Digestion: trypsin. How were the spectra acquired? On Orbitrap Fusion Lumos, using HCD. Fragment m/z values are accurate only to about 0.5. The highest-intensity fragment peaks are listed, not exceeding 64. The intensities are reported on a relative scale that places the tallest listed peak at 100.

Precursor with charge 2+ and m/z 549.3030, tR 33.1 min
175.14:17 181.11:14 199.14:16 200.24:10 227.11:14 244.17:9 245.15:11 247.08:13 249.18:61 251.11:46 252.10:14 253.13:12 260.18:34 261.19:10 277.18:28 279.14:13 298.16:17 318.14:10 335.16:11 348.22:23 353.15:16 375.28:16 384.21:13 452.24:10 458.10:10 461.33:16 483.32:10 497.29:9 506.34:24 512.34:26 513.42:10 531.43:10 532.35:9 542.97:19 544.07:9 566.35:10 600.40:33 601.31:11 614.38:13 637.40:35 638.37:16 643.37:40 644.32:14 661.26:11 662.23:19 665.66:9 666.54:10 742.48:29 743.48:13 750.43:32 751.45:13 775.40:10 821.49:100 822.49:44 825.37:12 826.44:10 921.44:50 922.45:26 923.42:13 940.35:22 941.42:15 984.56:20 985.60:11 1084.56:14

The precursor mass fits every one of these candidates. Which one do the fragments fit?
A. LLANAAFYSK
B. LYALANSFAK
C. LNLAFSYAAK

B, peptide LYALANSFAK. b and y ions with a match: 5 for A, 11 for B and 2 for C.

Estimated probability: 0.99
Fragment assignments: 249.18 a2 | 277.18 b2 | 348.22 b3 | 452.24 y4 | 461.33 b4 | 566.35 y5 | 637.40 y6 | 638.37 y6 M+1 | 750.43 y7 | 751.45 y7 M+1 | 821.49 y8 | 822.49 y8 M+1 | 984.56 y9 | 985.60 y9 M+1